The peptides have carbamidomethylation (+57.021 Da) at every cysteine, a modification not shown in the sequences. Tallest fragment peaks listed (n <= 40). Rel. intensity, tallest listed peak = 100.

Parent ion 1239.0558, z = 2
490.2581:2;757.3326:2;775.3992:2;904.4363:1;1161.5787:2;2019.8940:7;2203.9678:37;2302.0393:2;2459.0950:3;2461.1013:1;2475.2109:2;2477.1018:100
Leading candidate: SSVPSPSDWEEDGSLEEGVVDTR
Confidence in the match: 0.90
Elemental formula: C103H157N27O44
Calculated mass: 2476.0878 Da
Precursor mass error: +3.7 ppm
Explained intensity: 95%
Bonds covered: 7 of 22
Observed mass: 2476.097 Da
Residues the ladder does not order: S1-V3, P4-S5, P6-D8, W9-D12, G13-L15, E17-V19, V20-R23
Annotated peaks: prec (2477.1018), y20 (2203.9678), y18 (2019.8940), b8 (757.3326), y7 (775.3992), y11 (1161.5787), y4 (490.2581), y8 (904.4363)

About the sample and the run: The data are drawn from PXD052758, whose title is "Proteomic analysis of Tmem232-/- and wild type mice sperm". Taxon: Mus musculus. Sample details: material: sperm from caudal epididymis; time: 8 weeks old; multiplexed genotypes: Tmem232 knockout and wild type. Digestion was done with trypsin. The instrument in this experiment was timsTOF Pro. Fragment m/z values are singly charged equivalents where a charge could be assigned, and as recorded otherwise.